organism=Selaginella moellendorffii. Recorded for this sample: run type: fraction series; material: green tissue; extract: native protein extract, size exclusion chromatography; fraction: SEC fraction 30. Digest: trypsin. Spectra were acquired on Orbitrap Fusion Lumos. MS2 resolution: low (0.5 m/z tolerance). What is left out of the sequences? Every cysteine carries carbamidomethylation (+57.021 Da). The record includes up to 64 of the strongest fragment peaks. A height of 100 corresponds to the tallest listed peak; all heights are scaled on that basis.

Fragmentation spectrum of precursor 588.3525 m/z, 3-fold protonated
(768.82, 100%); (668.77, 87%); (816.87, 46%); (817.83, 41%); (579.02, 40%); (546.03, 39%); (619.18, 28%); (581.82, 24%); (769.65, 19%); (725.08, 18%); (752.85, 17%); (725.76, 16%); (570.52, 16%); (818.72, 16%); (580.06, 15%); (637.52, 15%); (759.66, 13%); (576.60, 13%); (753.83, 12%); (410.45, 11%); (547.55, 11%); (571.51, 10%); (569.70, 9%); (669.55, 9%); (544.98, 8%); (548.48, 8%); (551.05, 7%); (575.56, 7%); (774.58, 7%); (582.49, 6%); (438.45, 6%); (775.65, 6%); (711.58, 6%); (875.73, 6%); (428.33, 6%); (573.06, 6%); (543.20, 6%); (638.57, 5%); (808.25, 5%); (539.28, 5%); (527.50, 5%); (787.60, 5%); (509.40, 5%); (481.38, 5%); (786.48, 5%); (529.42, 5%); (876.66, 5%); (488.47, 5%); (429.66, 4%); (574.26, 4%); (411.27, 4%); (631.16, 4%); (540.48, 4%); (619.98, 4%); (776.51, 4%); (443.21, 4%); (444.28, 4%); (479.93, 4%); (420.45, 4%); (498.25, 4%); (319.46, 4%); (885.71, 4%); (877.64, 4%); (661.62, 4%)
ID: GAVSIVAIDATKPPAKPK, 99%
Modifications: none | Molecular formula: C80H139N21O23 | Calculated monoisotopic mass: 1762.0353 Da | Explained intensity: 38% | Backbone bonds with an ion: 9 of 17 | Measured neutral mass: 1762.036 Da | Order not fixed by the main ion series: A7-I8, D9-K12, A15-K18
Annotation:
(768.82, 100%) <y15(2+)>; (668.77, 87%) <y13(2+)>; (816.87, 46%) <unassigned>; (817.83, 41%) <unassigned>; (579.02, 40%) <unassigned>; (546.03, 39%) <y16(3+)>; (619.18, 28%) <y12(2+)>; (581.82, 24%) <unassigned>; (769.65, 19%) <unassigned>; (725.08, 18%) <y14(2+)>; (752.85, 17%) <unassigned>; (725.76, 16%) <unassigned>; (570.52, 16%) <unassigned>; (818.72, 16%) <unassigned>; (580.06, 15%) <unassigned>; (637.52, 15%) <y6>; (759.66, 13%) <unassigned>; (576.60, 13%) <unassigned>; (753.83, 12%) <unassigned>; (410.45, 11%) <unassigned>; (547.55, 11%) <unassigned>; (571.51, 10%) <unassigned>; (569.70, 9%) <y17(3+)>; (669.55, 9%) <unassigned>; (544.98, 8%) <unassigned>; (548.48, 8%) <unassigned>; (551.05, 7%) <unassigned>; (575.56, 7%) <unassigned>; (774.58, 7%) <unassigned>; (582.49, 6%) <unassigned>; (438.45, 6%) <unassigned>; (775.65, 6%) <unassigned>; (711.58, 6%) <b8>; (875.73, 6%) <unassigned>; (428.33, 6%) <b5>; (573.06, 6%) <unassigned>; (543.20, 6%) <unassigned>; (638.57, 5%) <y6+i>; (808.25, 5%) <unassigned>; (539.28, 5%) <unassigned>; (527.50, 5%) <unassigned>; (787.60, 5%) <unassigned>; (509.40, 5%) <unassigned>; (481.38, 5%) <unassigned>; (786.48, 5%) <unassigned>; (529.42, 5%) <unassigned>; (876.66, 5%) <unassigned>; (488.47, 5%) <unassigned>; (429.66, 4%) <unassigned>; (574.26, 4%) <unassigned>; (411.27, 4%) <unassigned>; (631.16, 4%) <unassigned>; (540.48, 4%) <unassigned>; (619.98, 4%) <unassigned>; (776.51, 4%) <unassigned>; (443.21, 4%) <y4>; (444.28, 4%) <unassigned>; (479.93, 4%) <unassigned>; (420.45, 4%) <unassigned>; (498.25, 4%) <unassigned>; (319.46, 4%) <unassigned>; (885.71, 4%) <unassigned>; (877.64, 4%) <unassigned>; (661.62, 4%) <unassigned>